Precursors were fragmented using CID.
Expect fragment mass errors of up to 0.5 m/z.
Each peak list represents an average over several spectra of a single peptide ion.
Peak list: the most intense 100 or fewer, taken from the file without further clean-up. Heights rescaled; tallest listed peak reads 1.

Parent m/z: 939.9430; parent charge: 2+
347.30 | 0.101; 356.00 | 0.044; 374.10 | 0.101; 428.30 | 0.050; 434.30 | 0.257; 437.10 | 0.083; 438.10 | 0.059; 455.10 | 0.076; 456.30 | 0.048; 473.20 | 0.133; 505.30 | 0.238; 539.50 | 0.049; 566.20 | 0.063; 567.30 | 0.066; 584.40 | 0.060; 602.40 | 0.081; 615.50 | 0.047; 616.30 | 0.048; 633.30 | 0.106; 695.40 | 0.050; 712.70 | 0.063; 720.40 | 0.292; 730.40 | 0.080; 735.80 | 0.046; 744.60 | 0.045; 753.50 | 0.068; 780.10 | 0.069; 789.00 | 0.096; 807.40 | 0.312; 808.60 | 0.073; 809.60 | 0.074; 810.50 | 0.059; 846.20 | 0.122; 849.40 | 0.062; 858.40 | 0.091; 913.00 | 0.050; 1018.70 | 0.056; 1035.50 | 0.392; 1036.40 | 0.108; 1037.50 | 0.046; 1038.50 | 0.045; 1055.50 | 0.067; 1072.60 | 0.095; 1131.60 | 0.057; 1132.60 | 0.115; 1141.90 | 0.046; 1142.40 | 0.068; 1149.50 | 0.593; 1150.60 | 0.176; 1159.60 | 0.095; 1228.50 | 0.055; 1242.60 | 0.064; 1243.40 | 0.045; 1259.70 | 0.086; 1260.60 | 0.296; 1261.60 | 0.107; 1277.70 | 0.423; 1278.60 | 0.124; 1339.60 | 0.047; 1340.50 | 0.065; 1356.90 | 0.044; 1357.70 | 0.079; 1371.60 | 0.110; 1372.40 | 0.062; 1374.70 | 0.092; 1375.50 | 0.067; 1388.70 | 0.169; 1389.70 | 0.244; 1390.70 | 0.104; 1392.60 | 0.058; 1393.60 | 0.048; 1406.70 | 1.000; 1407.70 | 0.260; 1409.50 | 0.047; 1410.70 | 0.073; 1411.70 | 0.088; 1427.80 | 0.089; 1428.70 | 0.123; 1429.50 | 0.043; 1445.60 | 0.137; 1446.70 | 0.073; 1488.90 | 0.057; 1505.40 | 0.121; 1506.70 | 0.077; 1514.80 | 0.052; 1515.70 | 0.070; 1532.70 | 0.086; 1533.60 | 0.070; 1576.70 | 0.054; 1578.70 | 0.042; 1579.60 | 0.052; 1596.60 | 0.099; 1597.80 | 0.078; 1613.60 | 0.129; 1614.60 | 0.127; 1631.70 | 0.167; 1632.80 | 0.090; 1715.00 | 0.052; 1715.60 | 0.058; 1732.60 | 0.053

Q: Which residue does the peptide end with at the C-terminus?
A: Residue: lysine (K).

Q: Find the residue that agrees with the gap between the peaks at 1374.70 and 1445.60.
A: A gap of 70.90 fits alanine (A), residue mass 71.04.

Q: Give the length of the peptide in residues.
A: The peptide has 18 residues.

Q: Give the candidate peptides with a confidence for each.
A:
#1 STNAVEQNNNSSQASVTK (secure, 99%)

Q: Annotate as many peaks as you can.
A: y(3)+ +VTK = 347.30, y(4)+ +S = 434.30, y(5)+ +A = 505.30, y(6)+ +Q = 633.30, y(7)+ +S = 720.40, y(8)+ +S = 807.40, y(10)+ +NN = 1035.50, y(11)+ +N = 1149.50, y(12)+ +Q = 1277.70, y(13)+ +E = 1406.70, y(14)++ +V = 753.50, y(15)+ +A = 1576.70, y(15)++ = 789.00, y(16)++ +N = 846.20, b(4)+ = 374.10, b(5)+ +V = 473.20, b(6)+ +E = 602.40, b(7)+ +Q = 730.40, b(10)+ +NNN = 1072.60, b(11)+ +S = 1159.60, b(13)+ +SQ = 1374.70, b(14)+ +A = 1445.60, b(15)+ +S = 1532.70, b(16)+ +V = 1631.70, y(6)-NH3+ = 616.30, y(11)-NH3+ = 1132.60, y(12)-NH3+ = 1260.60, y(13)-H2O+ = 1388.70, y(13)-NH3+ = 1389.70, b(6)-H2O+ = 584.40, b(10)-NH3+ = 1055.50, b(11)-NH3+ = 1142.40, b(12)-H2O+ = 1228.50, b(15)-NH3+ = 1515.70, y(8)+ M+1 = 808.60, y(10)+ M+1 = 1036.40, y(11)+ M+1 = 1150.60, y(12)-NH3+ M+1 = 1261.60, y(12)+ M+1 = 1278.60, b(13)+ M+1 = 1375.50, y(13)-NH3+ M+1 = 1390.70, y(13)+ M+1 = 1407.70, b(14)+ M+1 = 1446.70, b(15)+ M+1 = 1533.60, b(16)+ M+1 = 1632.80

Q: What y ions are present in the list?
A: y3, y4, y5, y6, y7, y8, y10, y11, y12, y13, y14, y15 and y16.